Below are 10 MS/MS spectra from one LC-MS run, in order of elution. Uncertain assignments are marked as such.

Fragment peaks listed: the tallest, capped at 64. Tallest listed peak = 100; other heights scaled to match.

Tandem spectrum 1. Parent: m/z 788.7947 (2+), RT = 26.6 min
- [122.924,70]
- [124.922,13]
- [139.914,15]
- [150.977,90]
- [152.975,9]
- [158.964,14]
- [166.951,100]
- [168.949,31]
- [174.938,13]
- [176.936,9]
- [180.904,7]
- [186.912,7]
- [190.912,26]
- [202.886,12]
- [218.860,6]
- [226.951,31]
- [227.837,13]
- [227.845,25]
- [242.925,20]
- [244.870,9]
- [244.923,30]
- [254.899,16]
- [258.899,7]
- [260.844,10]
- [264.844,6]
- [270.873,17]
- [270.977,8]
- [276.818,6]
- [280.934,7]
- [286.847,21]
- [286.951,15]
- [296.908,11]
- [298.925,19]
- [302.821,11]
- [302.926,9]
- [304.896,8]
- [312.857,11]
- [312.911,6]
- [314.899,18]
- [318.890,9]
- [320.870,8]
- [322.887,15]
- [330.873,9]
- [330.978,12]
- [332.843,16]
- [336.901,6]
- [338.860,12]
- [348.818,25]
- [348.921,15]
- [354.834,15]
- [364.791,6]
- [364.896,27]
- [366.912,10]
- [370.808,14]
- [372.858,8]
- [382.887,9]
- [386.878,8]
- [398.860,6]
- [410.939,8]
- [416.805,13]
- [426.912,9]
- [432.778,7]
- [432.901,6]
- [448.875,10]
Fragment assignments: none
Peptide call: no confident match

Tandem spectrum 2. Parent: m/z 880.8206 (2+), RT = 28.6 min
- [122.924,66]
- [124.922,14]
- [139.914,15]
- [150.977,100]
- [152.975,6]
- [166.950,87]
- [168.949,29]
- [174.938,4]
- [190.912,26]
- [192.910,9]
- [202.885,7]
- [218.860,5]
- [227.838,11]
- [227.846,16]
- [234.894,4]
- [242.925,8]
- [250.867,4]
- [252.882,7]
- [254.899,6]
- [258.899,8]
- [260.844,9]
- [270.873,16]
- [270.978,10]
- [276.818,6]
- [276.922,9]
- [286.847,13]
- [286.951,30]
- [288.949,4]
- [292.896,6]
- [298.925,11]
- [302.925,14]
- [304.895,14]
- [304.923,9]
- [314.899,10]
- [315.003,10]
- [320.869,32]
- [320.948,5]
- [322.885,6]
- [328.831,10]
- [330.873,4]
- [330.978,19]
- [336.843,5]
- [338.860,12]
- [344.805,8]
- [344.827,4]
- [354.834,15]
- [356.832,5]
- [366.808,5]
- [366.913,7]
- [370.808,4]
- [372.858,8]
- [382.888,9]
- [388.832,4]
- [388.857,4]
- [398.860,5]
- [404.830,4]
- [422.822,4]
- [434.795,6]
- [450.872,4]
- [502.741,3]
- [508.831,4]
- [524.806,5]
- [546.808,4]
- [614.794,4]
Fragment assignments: none
Peptide call: no peptide assigned

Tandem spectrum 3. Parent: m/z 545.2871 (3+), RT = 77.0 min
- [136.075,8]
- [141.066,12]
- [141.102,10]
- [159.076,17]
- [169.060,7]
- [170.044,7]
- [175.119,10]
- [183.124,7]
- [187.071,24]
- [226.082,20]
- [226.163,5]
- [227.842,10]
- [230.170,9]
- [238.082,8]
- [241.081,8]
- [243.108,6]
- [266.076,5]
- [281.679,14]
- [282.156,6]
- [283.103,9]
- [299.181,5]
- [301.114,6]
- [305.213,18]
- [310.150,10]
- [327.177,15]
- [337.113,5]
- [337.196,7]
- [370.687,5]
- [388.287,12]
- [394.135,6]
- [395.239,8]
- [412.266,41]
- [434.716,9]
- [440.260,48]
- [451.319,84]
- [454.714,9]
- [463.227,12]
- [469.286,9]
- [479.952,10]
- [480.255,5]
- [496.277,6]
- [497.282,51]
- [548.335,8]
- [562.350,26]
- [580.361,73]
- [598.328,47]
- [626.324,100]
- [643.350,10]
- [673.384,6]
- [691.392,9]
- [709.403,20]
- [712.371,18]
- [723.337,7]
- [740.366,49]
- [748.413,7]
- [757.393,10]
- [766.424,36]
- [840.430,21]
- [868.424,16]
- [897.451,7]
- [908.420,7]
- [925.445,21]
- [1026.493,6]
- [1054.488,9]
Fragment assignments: none
Peptide call: no confident match

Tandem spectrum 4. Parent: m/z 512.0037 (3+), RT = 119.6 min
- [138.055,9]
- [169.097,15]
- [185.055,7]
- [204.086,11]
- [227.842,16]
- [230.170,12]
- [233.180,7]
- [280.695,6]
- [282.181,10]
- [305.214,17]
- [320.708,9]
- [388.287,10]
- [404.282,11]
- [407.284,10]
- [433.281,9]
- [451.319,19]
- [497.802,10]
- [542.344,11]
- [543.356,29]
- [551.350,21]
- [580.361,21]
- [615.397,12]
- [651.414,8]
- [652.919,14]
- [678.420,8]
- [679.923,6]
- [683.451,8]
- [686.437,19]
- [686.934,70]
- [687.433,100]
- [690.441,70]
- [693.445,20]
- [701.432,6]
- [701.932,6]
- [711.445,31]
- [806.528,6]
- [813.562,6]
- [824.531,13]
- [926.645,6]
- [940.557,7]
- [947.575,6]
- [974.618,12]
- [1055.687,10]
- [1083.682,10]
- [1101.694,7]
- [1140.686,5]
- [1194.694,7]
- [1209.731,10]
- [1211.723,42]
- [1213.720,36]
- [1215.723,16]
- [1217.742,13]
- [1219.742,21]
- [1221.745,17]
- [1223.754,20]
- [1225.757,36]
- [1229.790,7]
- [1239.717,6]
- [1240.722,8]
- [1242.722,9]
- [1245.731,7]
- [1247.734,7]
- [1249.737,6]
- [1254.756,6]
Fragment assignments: y1 451.319, y2 580.361, y3 693.445, b7 1083.682, b7++ 542.344, b5-NH3 824.531, a7 1055.687, whole tag 305.214
Peptide call: (tmtpro)-ILGPRLEK(tmtpro)
Probability: 40%
Next best: none close

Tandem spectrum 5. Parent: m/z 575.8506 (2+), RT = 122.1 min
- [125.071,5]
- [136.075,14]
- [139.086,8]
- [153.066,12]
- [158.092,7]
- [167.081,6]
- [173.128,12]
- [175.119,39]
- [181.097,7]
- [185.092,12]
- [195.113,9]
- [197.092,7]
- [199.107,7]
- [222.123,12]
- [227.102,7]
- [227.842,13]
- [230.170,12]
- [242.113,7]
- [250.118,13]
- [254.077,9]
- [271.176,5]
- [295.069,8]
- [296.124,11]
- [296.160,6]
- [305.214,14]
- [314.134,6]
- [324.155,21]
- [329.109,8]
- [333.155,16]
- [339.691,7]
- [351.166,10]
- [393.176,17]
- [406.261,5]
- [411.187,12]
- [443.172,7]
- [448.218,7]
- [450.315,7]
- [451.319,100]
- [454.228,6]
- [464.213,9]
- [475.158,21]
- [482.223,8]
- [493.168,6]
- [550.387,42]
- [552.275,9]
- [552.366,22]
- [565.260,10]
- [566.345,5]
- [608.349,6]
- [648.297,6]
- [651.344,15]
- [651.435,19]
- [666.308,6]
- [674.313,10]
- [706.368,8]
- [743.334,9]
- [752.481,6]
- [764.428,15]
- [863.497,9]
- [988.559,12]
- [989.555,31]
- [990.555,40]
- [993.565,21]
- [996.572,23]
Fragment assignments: y1 175.119, b2 552.275, b3 651.344, b4 764.428, b5 863.497, y1-NH3 158.092, y2-NH3 271.176, whole tag 305.214
Peptide call: (tmtpro)-SC(cam)VIVIR
Probability: 55%
Next best: (tmtpro)-SC(cam)VIVLR 15%

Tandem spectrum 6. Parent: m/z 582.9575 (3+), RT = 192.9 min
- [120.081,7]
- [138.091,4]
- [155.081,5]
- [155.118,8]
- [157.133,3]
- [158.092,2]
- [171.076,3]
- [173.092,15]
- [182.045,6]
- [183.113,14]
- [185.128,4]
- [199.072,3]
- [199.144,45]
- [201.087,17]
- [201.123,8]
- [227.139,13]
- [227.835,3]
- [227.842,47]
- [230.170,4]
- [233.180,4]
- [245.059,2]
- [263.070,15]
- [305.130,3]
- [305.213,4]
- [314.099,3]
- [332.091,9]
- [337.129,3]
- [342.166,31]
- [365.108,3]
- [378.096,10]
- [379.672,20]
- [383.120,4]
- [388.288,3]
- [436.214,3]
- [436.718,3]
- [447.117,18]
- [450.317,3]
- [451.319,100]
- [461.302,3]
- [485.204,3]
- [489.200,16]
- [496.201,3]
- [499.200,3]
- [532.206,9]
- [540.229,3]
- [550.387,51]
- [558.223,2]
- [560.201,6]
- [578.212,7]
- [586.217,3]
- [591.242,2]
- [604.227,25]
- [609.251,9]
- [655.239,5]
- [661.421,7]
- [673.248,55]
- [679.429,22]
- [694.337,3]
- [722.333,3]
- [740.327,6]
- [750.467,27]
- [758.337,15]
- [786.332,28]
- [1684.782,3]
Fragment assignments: none
Peptide call: none found

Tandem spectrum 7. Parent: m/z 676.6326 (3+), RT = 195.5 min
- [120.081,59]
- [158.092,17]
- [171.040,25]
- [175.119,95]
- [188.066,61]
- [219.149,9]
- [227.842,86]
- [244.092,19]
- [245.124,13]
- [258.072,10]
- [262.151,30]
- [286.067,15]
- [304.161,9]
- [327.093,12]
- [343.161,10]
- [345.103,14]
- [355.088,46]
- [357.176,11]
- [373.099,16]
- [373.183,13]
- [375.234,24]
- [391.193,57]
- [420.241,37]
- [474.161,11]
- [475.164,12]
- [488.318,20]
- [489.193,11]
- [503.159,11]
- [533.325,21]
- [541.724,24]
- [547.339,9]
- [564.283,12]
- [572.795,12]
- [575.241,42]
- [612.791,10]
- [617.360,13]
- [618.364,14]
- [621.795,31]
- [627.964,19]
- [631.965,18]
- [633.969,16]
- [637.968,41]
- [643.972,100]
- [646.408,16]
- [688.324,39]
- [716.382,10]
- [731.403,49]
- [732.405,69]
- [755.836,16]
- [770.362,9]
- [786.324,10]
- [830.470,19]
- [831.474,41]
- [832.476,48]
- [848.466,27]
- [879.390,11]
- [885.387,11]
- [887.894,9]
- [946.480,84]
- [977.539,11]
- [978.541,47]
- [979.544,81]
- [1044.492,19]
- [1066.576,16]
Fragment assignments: none
Peptide call: unknown

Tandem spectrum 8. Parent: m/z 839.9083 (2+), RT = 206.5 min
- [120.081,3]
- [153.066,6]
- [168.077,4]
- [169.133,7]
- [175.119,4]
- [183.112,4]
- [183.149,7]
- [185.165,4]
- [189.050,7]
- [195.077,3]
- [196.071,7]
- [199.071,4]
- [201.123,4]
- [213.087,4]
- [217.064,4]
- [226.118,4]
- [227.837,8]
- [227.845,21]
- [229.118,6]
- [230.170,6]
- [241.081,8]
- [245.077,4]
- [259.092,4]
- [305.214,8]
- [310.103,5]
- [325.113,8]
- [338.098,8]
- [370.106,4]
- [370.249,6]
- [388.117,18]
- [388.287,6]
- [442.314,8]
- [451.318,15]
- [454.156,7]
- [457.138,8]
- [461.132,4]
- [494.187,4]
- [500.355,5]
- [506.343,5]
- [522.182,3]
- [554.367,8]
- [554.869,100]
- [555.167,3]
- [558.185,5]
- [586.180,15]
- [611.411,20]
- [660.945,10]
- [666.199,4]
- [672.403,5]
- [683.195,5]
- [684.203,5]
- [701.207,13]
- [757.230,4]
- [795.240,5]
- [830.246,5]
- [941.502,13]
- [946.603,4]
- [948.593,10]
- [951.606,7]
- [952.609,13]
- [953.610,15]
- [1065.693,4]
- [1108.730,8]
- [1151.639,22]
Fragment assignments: none
Peptide call: unknown

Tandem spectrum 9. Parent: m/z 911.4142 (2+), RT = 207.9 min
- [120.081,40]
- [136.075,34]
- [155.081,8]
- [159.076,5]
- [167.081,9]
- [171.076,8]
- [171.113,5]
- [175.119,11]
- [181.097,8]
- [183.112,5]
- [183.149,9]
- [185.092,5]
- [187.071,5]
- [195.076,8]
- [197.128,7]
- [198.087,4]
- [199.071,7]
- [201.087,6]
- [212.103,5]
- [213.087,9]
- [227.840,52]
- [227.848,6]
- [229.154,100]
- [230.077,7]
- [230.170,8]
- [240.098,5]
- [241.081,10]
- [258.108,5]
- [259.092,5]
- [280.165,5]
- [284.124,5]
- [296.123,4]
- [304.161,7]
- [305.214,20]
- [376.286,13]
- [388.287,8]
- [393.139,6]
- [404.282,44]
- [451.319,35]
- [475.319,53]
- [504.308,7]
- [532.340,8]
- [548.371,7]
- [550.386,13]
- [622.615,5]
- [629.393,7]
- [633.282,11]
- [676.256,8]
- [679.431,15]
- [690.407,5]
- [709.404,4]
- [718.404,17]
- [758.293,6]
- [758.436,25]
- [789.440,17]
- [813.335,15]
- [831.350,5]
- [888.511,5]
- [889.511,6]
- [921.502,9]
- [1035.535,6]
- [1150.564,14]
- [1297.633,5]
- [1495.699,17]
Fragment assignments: y2 229.154, b1 404.282, b2 475.319, b4 629.393, b5 758.436, b6 921.502, b7 1035.535, b8 1150.564, b9 1297.633, b11-H3PO4 1495.699, a1 376.286, int(PG) 155.081, int(GE-CO) 159.076, int(GE) 187.071, int(ND) 230.077, int(PGE) 284.124, int(YND) 393.139, int(PGEYND) 676.256, F immonium 120.081, Y immonium 136.075, whole tag 305.214
Peptide call: (tmtpro)-VAPGEYNDFS(ph)EPL
Probability: 90%
Next best: none close
Calculated monoisotopic mass: 1820.8195 Da
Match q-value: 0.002

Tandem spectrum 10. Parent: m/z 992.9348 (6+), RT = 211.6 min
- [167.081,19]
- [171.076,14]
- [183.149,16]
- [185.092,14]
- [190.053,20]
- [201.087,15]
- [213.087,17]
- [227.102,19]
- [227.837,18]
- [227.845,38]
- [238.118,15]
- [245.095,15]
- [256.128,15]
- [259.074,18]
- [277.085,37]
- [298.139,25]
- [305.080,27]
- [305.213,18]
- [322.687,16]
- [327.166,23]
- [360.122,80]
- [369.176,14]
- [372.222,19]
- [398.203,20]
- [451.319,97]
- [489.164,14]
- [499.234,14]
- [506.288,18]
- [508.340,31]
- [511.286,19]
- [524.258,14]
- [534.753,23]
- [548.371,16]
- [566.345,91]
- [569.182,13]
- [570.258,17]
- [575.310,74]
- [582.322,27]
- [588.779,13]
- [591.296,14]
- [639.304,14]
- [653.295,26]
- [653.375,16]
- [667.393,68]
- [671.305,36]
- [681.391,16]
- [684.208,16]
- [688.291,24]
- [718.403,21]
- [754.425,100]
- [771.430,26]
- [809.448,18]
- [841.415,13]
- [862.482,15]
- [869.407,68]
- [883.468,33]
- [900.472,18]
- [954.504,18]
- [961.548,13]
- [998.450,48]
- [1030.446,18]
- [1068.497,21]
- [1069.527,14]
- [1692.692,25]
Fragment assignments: none
Peptide call: unassigned

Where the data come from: Sample organism: Homo sapiens. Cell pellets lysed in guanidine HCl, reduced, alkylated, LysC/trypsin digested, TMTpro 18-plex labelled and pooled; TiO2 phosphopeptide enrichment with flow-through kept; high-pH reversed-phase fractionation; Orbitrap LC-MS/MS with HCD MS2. The sample: method: TMTpro 18-plex, Orbitrap HCD MS2. Protease: trypsin. Spectra were acquired by HCD fragmentation.